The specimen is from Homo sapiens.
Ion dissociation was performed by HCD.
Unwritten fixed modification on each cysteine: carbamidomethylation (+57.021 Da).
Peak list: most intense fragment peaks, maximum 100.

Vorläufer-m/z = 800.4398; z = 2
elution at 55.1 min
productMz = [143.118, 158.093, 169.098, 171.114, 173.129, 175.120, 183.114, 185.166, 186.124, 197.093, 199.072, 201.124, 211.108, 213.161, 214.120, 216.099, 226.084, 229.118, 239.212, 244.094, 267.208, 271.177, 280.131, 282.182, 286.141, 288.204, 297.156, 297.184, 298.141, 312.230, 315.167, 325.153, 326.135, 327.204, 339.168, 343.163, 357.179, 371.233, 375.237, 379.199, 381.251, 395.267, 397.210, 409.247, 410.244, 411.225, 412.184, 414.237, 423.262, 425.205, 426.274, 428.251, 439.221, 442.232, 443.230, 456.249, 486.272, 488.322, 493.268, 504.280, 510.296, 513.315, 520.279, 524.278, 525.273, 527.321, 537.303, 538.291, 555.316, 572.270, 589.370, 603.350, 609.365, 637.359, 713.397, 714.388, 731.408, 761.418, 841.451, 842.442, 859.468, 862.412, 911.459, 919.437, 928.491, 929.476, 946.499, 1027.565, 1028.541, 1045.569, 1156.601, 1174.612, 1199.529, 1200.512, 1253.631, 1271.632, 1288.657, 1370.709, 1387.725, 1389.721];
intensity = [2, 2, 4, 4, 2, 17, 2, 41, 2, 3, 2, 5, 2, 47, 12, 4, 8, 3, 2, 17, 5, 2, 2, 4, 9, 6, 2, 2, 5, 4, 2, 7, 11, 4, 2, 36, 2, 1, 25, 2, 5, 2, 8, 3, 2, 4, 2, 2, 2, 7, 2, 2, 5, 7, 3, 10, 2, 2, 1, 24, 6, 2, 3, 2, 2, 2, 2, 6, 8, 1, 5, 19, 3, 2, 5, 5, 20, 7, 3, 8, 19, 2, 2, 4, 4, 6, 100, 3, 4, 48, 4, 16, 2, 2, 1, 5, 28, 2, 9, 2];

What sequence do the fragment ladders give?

The precursor's neutral mass is 1598.865 Da, given m/z 800.4398 and charge 2+.

From a start of water plus a proton (19.018), the y ions read from the C-terminal end:
y1 175.120: +156.102 = R
y2 288.204: +113.084 = L/I
y3 375.237: +87.033 = S
y4 504.280: +129.043 = E
y5 603.350: +99.070 = V
y6 731.408: +128.058 = Q
y7 859.468: +128.060 = Q
y8 946.499: +87.031 = S
y9 1045.569: +99.070 = V
y10 1174.612: +129.043 = E
y11 1288.657: +114.045 = N
y12 1387.725: +99.068 = V
MH+ minus the last y ion: 212.15 = a gap that could be L/I + V

b series, N-terminal end first, starting from the mass of a proton (1.007):
b2 213.161: +212.154 = a gap that could be L/I + V
b3 312.230: +99.069 = V
b4 426.274: +114.044 = N
b5 555.316: +129.042 = E

What the steps support is [212.154 Da]VNEVSQQVESLR; they leave the rest open. Each L may be isoleucine.

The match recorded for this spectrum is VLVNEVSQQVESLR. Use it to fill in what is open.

VL accounts for the 212.154 gap (calc. 212.152).
Calculated mass 1598.863 Da; observed 1598.865 Da.

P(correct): 0.99
What each peak is:
175.120 y1
288.204 y2
375.237 y3
504.280 y4
603.350 y5
731.408 y6
859.468 y7
946.499 y8
1045.569 y9
1174.612 y10
1288.657 y11
1387.725 y12
213.161 b2
312.230 b3
426.274 b4
555.316 b5
158.093 y1-NH3
271.177 y2-NH3
486.272 y4-H2O
713.397 y6-H2O
714.388 y6-NH3
841.451 y7-H2O
842.442 y7-NH3
928.491 y8-H2O
929.476 y8-NH3
1027.565 y9-H2O
1028.541 y9-NH3
1156.601 y10-H2O
1271.632 y11-NH3
1370.709 y12-NH3
409.247 b4-NH3
537.303 b5-H2O
538.291 b5-NH3
637.359 b6-NH3
185.166 a2
527.321 a5
173.129 int. SL-CO
183.114 int. SL-H2O
186.124 int. VN-CO
201.124 int. SL
211.108 int. EV-H2O
214.120 int. VN
216.099 int. SQ
226.084 int. NE-H2O
229.118 int. EV
244.094 int. NE
297.156 int. VSQ-H2O
315.167 int. VSQ
325.153 int. VNE-H2O
327.204 int. LVN
339.168 int. QVE-H2O
343.163 int. VNE
357.179 int. QVE
442.232 int. VNEV
443.230 int. VSQQ
456.249 int. LVNE